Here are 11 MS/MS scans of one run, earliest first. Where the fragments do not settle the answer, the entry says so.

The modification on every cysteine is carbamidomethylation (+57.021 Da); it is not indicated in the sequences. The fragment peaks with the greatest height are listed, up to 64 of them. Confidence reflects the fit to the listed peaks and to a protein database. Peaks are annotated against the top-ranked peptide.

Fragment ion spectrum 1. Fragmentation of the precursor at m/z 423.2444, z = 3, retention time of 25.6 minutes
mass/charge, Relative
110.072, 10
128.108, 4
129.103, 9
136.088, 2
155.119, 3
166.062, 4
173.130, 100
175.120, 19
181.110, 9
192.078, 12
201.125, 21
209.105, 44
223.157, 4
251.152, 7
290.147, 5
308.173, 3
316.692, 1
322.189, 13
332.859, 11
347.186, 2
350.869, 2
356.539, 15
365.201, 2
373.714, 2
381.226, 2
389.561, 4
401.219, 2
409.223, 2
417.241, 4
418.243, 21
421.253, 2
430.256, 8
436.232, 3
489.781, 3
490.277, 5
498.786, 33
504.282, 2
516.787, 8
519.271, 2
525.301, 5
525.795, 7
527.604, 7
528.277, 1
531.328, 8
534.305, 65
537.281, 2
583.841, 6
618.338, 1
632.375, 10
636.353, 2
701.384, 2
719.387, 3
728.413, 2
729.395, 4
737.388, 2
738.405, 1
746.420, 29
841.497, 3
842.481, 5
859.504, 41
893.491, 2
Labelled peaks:
173.13  a2
534.31  y9^2
209.11  internal AH
859.50  y7
498.79  y8^2
746.42  y6
201.13  b2
418.24  y3
175.12  y1
356.54  y9^3
322.19  internal AHL
332.86  y8^3
110.07  imm H
632.38  y5
181.11  internal AH-CO
430.26  y7^2
531.33  y4
525.80  y9-NH3^2
251.15  internal HL
583.84  y10^2
290.15  y2
842.48  y7-NH3
525.30  y9-H2O^2
490.28  y8-NH3^2
417.24  parent-H2O^3
389.56  y10^3
729.40  y6-NH3
223.16  internal HL-CO
489.78  y8-H2O^2
436.23  internal AHLN
308.17  internal VAH
841.50  y7-H2O
719.39  b7-H2O
636.35  b6
373.71  y6^2
365.20  y6-NH3^2
421.25  y7-H2O^2
728.41  y6-H2O
401.22  y3-NH3
381.23  a4
409.22  b4
316.69  y5^2
618.34  b6-H2O
Proposed peptide: TVAHLNTLKDR (0.99)
Protein: PiggyBac transposable element-derived protein 1 (PGBD1, Q96JS3)
Organism: Homo sapiens
Observed mass: 1266.711 Da

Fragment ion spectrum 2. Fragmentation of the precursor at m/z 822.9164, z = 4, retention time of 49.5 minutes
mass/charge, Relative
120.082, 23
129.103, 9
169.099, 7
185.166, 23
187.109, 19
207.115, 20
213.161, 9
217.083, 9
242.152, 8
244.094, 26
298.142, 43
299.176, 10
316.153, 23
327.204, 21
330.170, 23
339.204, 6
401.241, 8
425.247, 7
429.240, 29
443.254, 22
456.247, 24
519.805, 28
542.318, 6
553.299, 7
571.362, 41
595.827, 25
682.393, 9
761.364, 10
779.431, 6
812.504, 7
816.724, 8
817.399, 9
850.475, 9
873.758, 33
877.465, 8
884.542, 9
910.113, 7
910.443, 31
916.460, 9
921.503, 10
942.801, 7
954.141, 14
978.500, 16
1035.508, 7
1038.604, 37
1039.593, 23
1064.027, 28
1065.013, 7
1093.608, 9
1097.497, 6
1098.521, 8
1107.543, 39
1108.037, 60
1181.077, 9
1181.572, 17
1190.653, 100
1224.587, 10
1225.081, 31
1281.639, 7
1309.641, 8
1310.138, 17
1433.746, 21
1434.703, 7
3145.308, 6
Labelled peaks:
1108.04  y20^2 isotope
298.14  b3-H2O
571.36  y5
1107.54  y20^2
1038.60  y9
1225.08  y22^2 isotope
429.24  b4
519.81  y9^2
1064.03  y19^2
330.17  internal SEL
316.15  b3
120.08  imm F
443.25  internal SELL
187.11  b2
1310.14  y24^2 isotope
1181.57  y21^2 isotope
299.18  internal LQG
1224.59  y22^2
682.39  y6-NH3
129.10  y1-H2O
1181.08  y21^2
816.72  y22^3
401.24  a4
1309.64  y24^2
1098.52  y20-H2O^2
1035.51  y18^2
812.50  y7
1434.70  b27-NH3^2
169.10  b2-H2O
339.20  internal IQP
542.32  b5
Proposed peptide: VSELLQGLSFSGDSDVEKDNEPEIQPAQKK as its M+1 isotope (0.80); alternatively VSELLQGLSFSGDSDVEKDN(deam)EPEIQPAQKK (0.05)
Protein: PiggyBac transposable element-derived protein 1 (PGBD1, Q96JS3)
Organism: Homo sapiens
Observed mass: 3287.636 Da (M+1 peak)

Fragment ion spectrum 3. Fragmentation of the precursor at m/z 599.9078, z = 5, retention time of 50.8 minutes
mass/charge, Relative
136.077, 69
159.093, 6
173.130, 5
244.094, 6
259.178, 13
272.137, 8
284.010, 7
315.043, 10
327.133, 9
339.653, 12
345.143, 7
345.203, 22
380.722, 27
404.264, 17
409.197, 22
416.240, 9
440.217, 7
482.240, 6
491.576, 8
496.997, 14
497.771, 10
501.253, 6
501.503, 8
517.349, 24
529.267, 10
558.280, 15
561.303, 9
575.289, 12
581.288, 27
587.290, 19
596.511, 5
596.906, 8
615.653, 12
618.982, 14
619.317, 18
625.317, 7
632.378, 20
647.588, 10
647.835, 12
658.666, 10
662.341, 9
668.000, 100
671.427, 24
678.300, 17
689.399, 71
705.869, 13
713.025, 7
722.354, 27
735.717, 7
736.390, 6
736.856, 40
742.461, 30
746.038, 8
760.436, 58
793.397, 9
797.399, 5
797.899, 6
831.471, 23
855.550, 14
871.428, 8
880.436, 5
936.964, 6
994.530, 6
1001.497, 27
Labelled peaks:
668.00  b17^3
689.40  y6
136.08  imm Y
760.44  y7
736.86  b12^2
722.35  b18^3
1001.50  b17^2
380.72  y7^2
517.35  y4
831.47  y8
409.20  b3
345.20  y6^2
632.38  y5
587.29  b15^3
678.30  b6
404.26  y3
558.28  b14^3
705.87  y13^2
259.18  y4^2
339.65  b6^2
529.27  b13^3
497.77  y9^2
416.24  y8^2
793.40  b13^2
746.04  b19^3
871.43  b15-H2O^2
272.14  b2
491.58  b12^3
735.72  y19^3
994.53  y9
159.09  imm W
244.09  internal AGD
880.44  b15^2
Proposed peptide: DRHPGDLWARMHISSLEYAAGDITRK (0.99)
Protein: PiggyBac transposable element-derived protein 1 (PGBD1, Q96JS3)
Organism: Homo sapiens
Observed mass: 2994.503 Da

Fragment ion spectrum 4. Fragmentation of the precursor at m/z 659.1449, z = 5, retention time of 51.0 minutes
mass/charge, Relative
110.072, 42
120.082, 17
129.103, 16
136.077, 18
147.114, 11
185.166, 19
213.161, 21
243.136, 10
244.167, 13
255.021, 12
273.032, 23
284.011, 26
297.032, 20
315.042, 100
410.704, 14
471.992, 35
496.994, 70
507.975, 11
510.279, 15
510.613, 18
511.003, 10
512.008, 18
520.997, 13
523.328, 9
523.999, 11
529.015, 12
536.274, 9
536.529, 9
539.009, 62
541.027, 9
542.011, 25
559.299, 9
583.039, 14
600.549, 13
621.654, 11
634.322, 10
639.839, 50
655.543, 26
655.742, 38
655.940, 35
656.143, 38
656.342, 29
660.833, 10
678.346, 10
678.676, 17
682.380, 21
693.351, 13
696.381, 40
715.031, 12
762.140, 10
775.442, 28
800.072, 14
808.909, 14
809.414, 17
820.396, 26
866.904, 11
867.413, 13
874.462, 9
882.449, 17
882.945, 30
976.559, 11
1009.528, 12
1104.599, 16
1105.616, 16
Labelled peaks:
639.84  b10^2
110.07  imm H
696.38  b11^2
655.74  parent-NH3^5
656.14  parent-NH3^5 2nd isotope
655.94  parent-NH3^5 isotope
882.95  y15^2 isotope
656.34  parent-NH3^5 3rd isotope
655.54  parent-H2O^5
510.61  b12^3 isotope
882.45  y15^2
809.41  y14^2 isotope
120.08  imm F
678.68  b17^3 isotope
129.10  y1-H2O
510.28  b12^3
808.91  y14^2
800.07  b20^3
1009.53  y8
147.11  y1
678.35  b17^3
634.32  y16^3
559.30  b13^3
523.33  y4
Proposed peptide: RDRFELIFSNLHFADNGHLDQKDKFTK (0.90)
Protein: PiggyBac transposable element-derived protein 1 (PGBD1, Q96JS3)
Organism: Homo sapiens
Observed mass: 3290.688 Da

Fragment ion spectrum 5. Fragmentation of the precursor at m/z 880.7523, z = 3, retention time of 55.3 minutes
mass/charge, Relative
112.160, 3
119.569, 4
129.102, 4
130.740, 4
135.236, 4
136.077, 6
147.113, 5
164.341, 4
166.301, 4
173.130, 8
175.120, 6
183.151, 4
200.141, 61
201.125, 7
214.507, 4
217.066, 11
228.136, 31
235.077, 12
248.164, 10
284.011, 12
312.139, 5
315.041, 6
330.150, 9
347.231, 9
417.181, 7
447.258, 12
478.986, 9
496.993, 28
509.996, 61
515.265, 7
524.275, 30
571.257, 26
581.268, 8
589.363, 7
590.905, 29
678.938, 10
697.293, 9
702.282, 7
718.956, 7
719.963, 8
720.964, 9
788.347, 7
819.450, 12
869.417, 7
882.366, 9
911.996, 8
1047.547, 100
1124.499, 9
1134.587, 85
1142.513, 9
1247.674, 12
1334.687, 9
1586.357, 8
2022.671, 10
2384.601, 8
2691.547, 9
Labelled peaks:
1047.55  y9
1134.59  y10
200.14  a2
228.14  b2
524.28  y9^2
1247.67  y11
819.45  y7
248.16  y2
1334.69  y12
347.23  y3
330.15  internal PMT
173.13  internal TV-CO
515.27  y9-H2O^2
589.36  y5
201.13  internal TV
417.18  internal SPMT
312.14  internal PMT-H2O
147.11  y1
129.10  y1-H2O
Proposed peptide: NLCGN(deam)SAQETVMSLSPMTEEIVTK (0.55); alternatively NLCGNSAQ(deam)ETVMSLSPMTEEIVTK (0.30)
Protein: PiggyBac transposable element-derived protein 1 (PGBD1, Q96JS3)
Organism: Homo sapiens
Observed mass: 2639.235 Da

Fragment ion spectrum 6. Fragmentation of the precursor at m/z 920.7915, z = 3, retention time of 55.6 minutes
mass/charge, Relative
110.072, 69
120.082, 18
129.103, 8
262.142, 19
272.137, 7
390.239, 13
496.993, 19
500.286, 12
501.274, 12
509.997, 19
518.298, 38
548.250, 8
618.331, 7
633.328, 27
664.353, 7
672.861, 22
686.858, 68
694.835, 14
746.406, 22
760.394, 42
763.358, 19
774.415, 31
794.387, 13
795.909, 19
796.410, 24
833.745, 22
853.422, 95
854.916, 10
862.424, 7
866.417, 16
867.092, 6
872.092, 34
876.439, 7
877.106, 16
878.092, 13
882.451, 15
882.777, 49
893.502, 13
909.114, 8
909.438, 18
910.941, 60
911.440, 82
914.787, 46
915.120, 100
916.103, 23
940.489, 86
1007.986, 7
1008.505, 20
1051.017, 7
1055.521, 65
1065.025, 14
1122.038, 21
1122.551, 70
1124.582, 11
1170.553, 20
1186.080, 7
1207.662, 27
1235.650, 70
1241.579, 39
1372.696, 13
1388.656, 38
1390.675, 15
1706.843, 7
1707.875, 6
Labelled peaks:
915.12  parent-NH3^3
853.42  b14^2
940.49  y8
911.44  y16-H2O^2
1122.55  b9
1235.65  b10
110.07  imm H
686.86  b11^2
1055.52  y9
910.94  b15^2
914.79  parent-H2O^3
760.39  b12^2
1241.58  y11
518.30  y4
1388.66  y12
774.42  b6
633.33  y5
1207.66  a10
796.41  b13^2 isotope
746.41  y6
1122.04  b19^2
1008.51  b8
1170.55  y10
763.36  y13^2
795.91  b13^2
262.14  y2
120.08  imm F
882.45  y22^3
694.84  y12^2
1372.70  b11
390.24  y3
501.27  y4-NH3
500.29  y4-H2O
548.25  b4
129.10  y1-H2O
618.33  b10^2
1007.99  b17^2
1186.08  b20^2
272.14  b2
Proposed peptide: DRFELIFSNLHFADN(deam)GHLDQKDK (0.99)
Protein: PiggyBac transposable element-derived protein 1 (PGBD1, Q96JS3)
Organism: Homo sapiens
Observed mass: 2759.353 Da

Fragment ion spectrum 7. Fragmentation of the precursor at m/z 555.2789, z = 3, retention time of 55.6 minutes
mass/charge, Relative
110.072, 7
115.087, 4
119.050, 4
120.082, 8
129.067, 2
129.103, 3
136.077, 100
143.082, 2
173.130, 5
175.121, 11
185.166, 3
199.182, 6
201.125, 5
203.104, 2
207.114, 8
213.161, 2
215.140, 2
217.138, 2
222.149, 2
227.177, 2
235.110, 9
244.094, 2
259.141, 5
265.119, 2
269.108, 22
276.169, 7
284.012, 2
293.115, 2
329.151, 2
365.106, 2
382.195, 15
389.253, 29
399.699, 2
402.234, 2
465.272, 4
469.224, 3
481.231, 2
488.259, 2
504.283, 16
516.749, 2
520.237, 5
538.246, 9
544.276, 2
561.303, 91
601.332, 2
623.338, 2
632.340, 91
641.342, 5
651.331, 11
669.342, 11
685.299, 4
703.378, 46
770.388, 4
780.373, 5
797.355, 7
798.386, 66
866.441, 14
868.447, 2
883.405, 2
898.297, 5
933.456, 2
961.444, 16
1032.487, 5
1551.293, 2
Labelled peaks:
136.08  imm Y
632.34  y6
561.30  y5
798.39  b7
703.38  y7
389.25  y3
269.11  b2
961.44  b8
504.28  y4
382.20  b3
866.44  y8
651.33  b6-H2O
669.34  b6
175.12  y1
538.25  b5-H2O
235.11  internal YA
207.11  internal YA-CO
110.07  imm H
276.17  y2
259.14  y2-NH3
1032.49  b9
173.13  internal IS-CO
780.37  b7-H2O
201.13  internal IS
770.39  a7
115.09  internal AA-CO
469.22  b4
129.07  internal AG
244.09  internal AGD
399.70  b7^2
143.08  internal AA
544.28  y5-NH3
481.23  b8^2
516.75  b9^2
293.12  internal EY
265.12  internal EY-CO
215.14  internal IT
933.46  a8
Proposed peptide: MHISSLEYAAGDITR (0.99)
Protein: PiggyBac transposable element-derived protein 1 (PGBD1, Q96JS3)
Organism: Homo sapiens
Observed mass: 1662.815 Da

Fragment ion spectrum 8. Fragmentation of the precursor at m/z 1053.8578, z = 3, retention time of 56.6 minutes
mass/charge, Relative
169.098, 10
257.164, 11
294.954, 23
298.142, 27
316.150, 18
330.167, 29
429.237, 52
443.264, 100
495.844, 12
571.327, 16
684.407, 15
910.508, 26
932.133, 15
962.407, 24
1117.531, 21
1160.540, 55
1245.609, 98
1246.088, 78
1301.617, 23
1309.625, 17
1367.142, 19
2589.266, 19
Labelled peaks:
443.26  y4
1245.61  y23^2
1160.54  y21^2
429.24  b4
330.17  internal SEL
298.14  b3-H2O
910.51  y8
2589.27  b24
316.15  b3
1309.63  y24^2
571.33  y5
684.41  y6
257.16  y2-H2O
169.10  b2-H2O
Proposed peptide: VSELLQGLSFSGDSDVEKDNEPEIQPAQK (0.90)
Protein: PiggyBac transposable element-derived protein 1 (PGBD1, Q96JS3)
Organism: Homo sapiens
Observed mass: 3158.552 Da

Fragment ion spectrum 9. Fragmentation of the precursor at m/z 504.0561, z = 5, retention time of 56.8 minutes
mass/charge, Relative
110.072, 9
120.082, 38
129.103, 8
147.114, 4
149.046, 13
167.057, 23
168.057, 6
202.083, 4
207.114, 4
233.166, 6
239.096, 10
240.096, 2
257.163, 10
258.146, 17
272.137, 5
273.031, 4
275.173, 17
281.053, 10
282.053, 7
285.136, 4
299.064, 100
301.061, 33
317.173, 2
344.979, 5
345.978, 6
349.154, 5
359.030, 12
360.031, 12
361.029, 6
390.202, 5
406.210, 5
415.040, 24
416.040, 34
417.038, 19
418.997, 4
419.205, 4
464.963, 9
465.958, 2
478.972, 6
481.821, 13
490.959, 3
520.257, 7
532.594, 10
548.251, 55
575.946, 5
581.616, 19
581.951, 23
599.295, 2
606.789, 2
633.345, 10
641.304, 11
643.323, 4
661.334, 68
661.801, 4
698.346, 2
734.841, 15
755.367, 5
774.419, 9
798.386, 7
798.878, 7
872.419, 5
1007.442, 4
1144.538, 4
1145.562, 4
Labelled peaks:
661.33  b5
548.25  b4
120.08  imm F
581.95  y15^3 isotope
581.62  y15^3
275.17  y2
258.15  y2-NH3
641.30  y11^2
257.16  y2-H2O
532.59  y14^3
110.07  imm H
774.42  b6
129.10  y1-H2O
798.39  y14^2
520.26  a4
406.21  y7^2
272.14  b2
390.20  y3
349.15  internal FSN
1144.54  y10
147.11  y1
643.32  b5-H2O
419.21  b3
Proposed peptide: DRFELIFSNLHFADNGHLDQK (0.99)
Protein: PiggyBac transposable element-derived protein 1 (PGBD1, Q96JS3)
Organism: Homo sapiens
Observed mass: 2515.244 Da

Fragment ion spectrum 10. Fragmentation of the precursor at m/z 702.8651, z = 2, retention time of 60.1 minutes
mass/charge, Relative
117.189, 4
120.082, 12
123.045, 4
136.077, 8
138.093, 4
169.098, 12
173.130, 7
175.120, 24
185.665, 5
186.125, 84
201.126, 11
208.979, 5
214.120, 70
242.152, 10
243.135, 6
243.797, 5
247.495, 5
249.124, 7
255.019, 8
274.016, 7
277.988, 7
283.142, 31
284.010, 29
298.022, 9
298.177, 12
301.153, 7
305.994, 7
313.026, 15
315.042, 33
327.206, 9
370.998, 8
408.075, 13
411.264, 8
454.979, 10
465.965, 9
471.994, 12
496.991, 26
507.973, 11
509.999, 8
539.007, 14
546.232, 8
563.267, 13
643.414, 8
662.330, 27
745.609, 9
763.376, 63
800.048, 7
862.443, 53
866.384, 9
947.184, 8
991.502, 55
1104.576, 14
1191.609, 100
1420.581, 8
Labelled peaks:
1191.61  y10
186.13  a2
214.12  b2
763.38  y6
991.50  y8
862.44  y7
283.14  b3-H2O
662.33  y5
175.12  y1
1104.58  y9
563.27  y4
201.13  internal SL
546.23  y4-NH3
173.13  internal SL-CO
301.15  b3
243.14  internal LE
Proposed peptide: NVSLEVTVQEMR (0.99)
Protein: PiggyBac transposable element-derived protein 1 (PGBD1, Q96JS3)
Organism: Homo sapiens
Observed mass: 1403.716 Da

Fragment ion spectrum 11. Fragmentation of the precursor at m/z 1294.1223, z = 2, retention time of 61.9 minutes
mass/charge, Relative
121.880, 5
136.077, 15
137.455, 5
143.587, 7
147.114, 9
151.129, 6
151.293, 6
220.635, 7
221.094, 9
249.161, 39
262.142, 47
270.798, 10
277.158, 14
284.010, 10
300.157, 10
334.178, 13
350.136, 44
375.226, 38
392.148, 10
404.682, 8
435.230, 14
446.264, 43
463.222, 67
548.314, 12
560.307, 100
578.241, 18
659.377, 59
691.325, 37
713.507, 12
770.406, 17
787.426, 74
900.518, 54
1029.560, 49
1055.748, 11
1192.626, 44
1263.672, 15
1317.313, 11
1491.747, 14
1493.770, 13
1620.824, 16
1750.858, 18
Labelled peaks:
560.31  y5
787.43  y7
463.22  b4
659.38  y6
900.52  y8
1029.56  y9
262.14  y2
350.14  internal YGE
1192.63  y10
446.26  y4
249.16  a2
375.23  y3
691.33  b6
770.41  y7-NH3
136.08  imm Y
1263.67  y11
277.16  b2
1491.75  y13
334.18  b3
392.15  internal DFE
300.16  internal GEL
221.09  internal YG
147.11  y1
Proposed peptide: IYGELDFEENNAYEIQVNAIDK (0.99)
Protein: Protocadherin alpha-12 (PCDHA12, Q9UN75)
Organism: Homo sapiens
Observed mass: 2586.230 Da

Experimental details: Species of origin: Homo sapiens. Peptides were generated by digestion with trypsin. Method used for fragmentation: HCD.